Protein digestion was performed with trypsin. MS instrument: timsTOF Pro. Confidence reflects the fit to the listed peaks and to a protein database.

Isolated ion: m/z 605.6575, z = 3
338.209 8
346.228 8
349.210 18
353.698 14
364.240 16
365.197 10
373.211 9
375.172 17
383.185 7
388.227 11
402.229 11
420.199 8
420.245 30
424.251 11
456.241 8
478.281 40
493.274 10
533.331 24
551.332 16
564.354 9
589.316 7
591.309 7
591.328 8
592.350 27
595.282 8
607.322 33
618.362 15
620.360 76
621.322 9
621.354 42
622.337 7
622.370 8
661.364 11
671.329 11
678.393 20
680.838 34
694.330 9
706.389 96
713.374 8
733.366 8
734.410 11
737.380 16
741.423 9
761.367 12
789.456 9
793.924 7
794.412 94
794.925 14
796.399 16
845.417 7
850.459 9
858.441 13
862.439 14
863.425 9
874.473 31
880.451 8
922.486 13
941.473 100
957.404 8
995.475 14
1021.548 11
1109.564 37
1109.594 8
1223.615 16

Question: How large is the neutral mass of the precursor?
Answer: Multiplying (m/z − 1.00728) by 3 gives a neutral mass of 1813.951 Da.

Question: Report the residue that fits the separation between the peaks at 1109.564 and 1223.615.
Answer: It works out to 114.051, which fits asparagine (N) (residue mass 114.043).

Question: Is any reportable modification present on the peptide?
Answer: Yes, the peptide carries propionamide on C10.

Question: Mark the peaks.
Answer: 349.210 -> y3 +TTK, 420.245 -> y4 +A, 533.331 -> y5 +L, 620.360 -> y6 +S, 794.412 -> y7 +C[+71.0371], 941.473 -> y8 +F, 1109.564 -> y10 +PA, 1223.615 -> y11 +N, 680.838 -> y12^2+ +H, 737.380 -> y13^2+ +L, 793.924 -> y14^2+ +L, 858.441 -> y15^2+ +E, 592.350 -> b5, 706.389 -> b6 +N, 353.698 -> b6^2+, 402.229 -> b7^2+ +P, 874.473 -> b8 +A, 1021.548 -> b9 +F, 995.475 -> y9-NH3, 564.354 -> a5, 678.393 -> a6, 365.197 -> internal-LHN, 373.211 -> internal-SLAT, 375.172 -> internal-C[+71.0371]SL, 420.199 -> internal-HNPA, 478.281 -> internal-LLHN, 493.274 -> internal-ELLH

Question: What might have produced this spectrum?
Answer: VELLHNPAFC[+71.0371]SLATTK
Certainty: 99%